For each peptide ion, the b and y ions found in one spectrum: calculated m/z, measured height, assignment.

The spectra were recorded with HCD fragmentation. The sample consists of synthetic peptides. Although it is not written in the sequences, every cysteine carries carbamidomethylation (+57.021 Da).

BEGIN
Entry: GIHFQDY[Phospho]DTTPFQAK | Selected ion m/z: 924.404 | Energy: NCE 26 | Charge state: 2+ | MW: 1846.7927
147.113[7] [y1] 218.150[15] [y2] 308.172[45] [b3] 346.208[8] [y3]
455.240[18] [b4] 493.277[2] [y4] 583.299[14] [b5] 590.330[59] [y5]
691.377[8] [y6] 698.326[8] [b6] 770.821[2] [y12^2] 792.425[13] [y7]
839.351[100] [y13^2] 851.351[9] [b14^2] 895.893[2] [y14^2] 941.355[2] [b7]
1056.382[14] [b8] 1150.482[10] [y9] 1157.430[6] [b9] 1258.478[30] [b10]
1265.509[17] [y10] 1393.567[5] [y11] 1502.599[2] [b12] 1540.636[24] [y12]
1630.657[3] [b13]
END

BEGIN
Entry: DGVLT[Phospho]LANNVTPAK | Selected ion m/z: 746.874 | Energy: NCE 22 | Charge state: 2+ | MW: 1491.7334
147.113[19] [y1] 272.124[36] [b3] 315.203[94] [y3] 385.208[25] [b4]
416.250[53] [y4] 611.316[38] [y11^2] 689.361[28] [y13^2] 743.405[38] [y7]
814.442[100] [y8] 927.526[17] [y9] 1077.498[18] [b10] 1108.540[36] [y10]
1221.624[13] [y11] 1346.635[11] [b13]
END

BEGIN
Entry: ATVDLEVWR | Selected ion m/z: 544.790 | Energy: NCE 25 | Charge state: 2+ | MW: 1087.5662
173.092[38] [b2] 175.119[6] [y1] 272.160[2] [b3] 351.700[3] [y5^2]
361.198[15] [y2] 387.187[14] [b4] 458.748[17] [y7^2] 460.267[20] [y3]
500.271[5] [b5] 509.272[5] [y8^2] 589.309[44] [y4] 629.314[3] [b6]
702.393[39] [y5] 728.383[1] [b7] 817.420[100] [y6] 916.489[68] [y7]
1017.536[2] [y8]
END

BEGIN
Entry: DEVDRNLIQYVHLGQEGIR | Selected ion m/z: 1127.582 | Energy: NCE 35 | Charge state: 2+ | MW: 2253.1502
175.119[49] [y1] 245.077[14] [b2] 288.203[3] [y2] 344.145[3] [b3]
345.224[48] [y3] 459.172[2] [b4] 474.267[4] [y4] 542.275[3] [b9^2]
602.326[3] [y5] 615.273[14] [b5] 623.807[2] [b10^2] 659.347[18] [y6]
729.316[6] [b6] 741.870[7] [b12^2] 772.431[12] [y7] 798.412[4] [b13^2]
820.449[3] [y14^2] 826.923[3] [b14^2] 842.400[5] [b7] 898.500[100] [y15^2]
909.490[22] [y8] 955.484[9] [b8] 983.984[6] [b17^2] 1005.548[21] [y17^2]
1008.559[10] [y9] 1070.069[57] [y18^2] 1083.543[6] [b9] 1171.622[8] [y10]
1246.606[4] [b10] 1299.680[9] [y11] 1345.675[6] [b11] 1412.765[2] [y12]
END

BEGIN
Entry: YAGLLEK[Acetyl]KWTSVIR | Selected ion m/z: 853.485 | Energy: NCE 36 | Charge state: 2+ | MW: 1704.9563
175.119[30] [y1] 235.108[45] [b2] 288.203[9] [y2] 292.129[95] [b3]
387.271[6] [y3] 405.213[18] [b4] 473.274[6] [b8^2] 474.303[18] [y4]
518.297[2] [b5] 530.319[13] [y8^2] 575.351[40] [y5] 594.840[5] [y9^2]
647.340[2] [b6] 651.382[16] [y10^2] 707.924[2] [y11^2] 736.435[15] [y12^2]
761.430[100] [y6] 771.954[9] [y13^2] 817.445[2] [b7] 889.525[78] [y7]
945.540[1] [b8] 1059.631[73] [y8] 1131.620[1] [b9] 1188.674[88] [y9]
1301.758[68] [y10] 1414.842[6] [y11] 1471.863[18] [y12] 1542.900[2] [y13]
END

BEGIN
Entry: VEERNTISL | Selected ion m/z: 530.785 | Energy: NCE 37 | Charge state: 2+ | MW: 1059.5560
132.102[60] [y1] 219.134[85] [y2] 229.118[16] [b2] 314.656[4] [b5^2]
365.180[8] [b6^2] 514.262[11] [b4] 628.305[25] [b5] 703.410[6] [y6]
729.353[100] [b6] 832.452[23] [y7] 842.437[27] [b7] 929.469[12] [b8]
961.495[18] [y8]
END

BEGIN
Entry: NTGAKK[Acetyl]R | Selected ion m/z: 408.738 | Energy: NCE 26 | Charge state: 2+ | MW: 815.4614
175.119[8] [y1] 216.098[28] [b2] 272.682[5] [y4^2] 273.119[7] [b3]
301.193[46] [y5^2] 344.156[2] [b4] 345.224[11] [y2] 351.716[94] [y6^2]
473.319[17] [y3] 544.357[16] [y4] 601.378[100] [y5] 702.426[12] [y6]
END

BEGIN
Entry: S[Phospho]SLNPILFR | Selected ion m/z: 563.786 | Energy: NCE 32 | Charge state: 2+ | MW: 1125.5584
175.119[7] [y1] 255.038[3] [b2] 322.187[8] [y2] 323.208[11] [y5^2]
368.122[8] [b3] 380.229[3] [y6^2] 435.271[11] [y3] 548.355[5] [y4]
645.408[100] [y5] 759.451[98] [y6] 872.535[4] [y7] 959.567[2] [y8]
END

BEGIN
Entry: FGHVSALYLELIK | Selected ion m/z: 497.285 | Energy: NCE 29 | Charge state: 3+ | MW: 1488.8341
147.113[21] [y1] 260.197[18] [y2] 264.632[3] [b5^2] 300.150[4] [b6^2]
308.207[16] [y5^2] 342.156[10] [b3] 356.692[5] [b7^2] 373.281[22] [y3]
389.739[30] [y6^2] 438.224[4] [b8^2] 441.224[10] [b4] 446.281[4] [y7^2]
494.766[2] [b9^2] 502.324[66] [y4] 528.257[6] [b5] 559.287[2] [b10^2]
599.294[69] [b6] 615.408[100] [y5] 671.890[2] [y12^2] 712.378[65] [b7]
778.471[76] [y6] 875.441[21] [b8] 891.555[4] [y7] 988.525[1] [b9]
1117.568[3] [b10]
END

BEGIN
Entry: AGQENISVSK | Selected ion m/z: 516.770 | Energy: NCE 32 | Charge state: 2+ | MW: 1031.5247
129.066[33] [b2] 147.113[17] [y1] 234.145[71] [y2] 257.124[24] [b3]
333.213[23] [y3] 386.167[5] [b4] 420.245[97] [y4] 452.740[11] [y8^2]
481.251[4] [y9^2] 500.210[5] [b5] 533.329[24] [y5] 613.294[5] [b6]
647.372[55] [y6] 700.326[2] [b7] 776.415[100] [y7] 799.394[2] [b8]
904.473[10] [y8] 961.495[14] [y9]
END

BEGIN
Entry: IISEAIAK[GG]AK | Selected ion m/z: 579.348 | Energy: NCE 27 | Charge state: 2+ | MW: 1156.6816
147.113[2] [y1] 218.150[4] [y2] 227.175[31] [b2] 314.207[5] [b3]
443.250[3] [b4] 460.288[8] [y3] 466.264[7] [y8^2] 514.287[8] [b5]
522.806[5] [y9^2] 531.325[22] [y4] 627.371[2] [b6] 644.409[16] [y5]
698.408[1] [b7] 715.446[19] [y6] 844.489[10] [y7] 931.521[100] [y8]
940.546[1] [b8] 1044.605[5] [y9]
END

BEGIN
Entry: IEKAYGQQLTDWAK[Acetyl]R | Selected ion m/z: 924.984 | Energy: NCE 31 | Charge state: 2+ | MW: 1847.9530
175.119[21] [y1] 243.134[20] [b2] 345.224[14] [y2] 371.229[12] [b3]
416.262[21] [y3] 442.266[64] [b4] 602.341[89] [y4] 605.329[16] [b5]
662.351[5] [b6] 717.368[22] [y5] 803.920[38] [y13^2] 818.416[42] [y6]
868.442[5] [y14^2] 918.468[3] [b8] 931.500[34] [y7] 1059.558[28] [y8]
1187.617[23] [y9] 1244.638[100] [y10] 1247.627[4] [b11] 1407.702[70] [y11]
1478.739[49] [y12] 1606.834[4] [y13]
END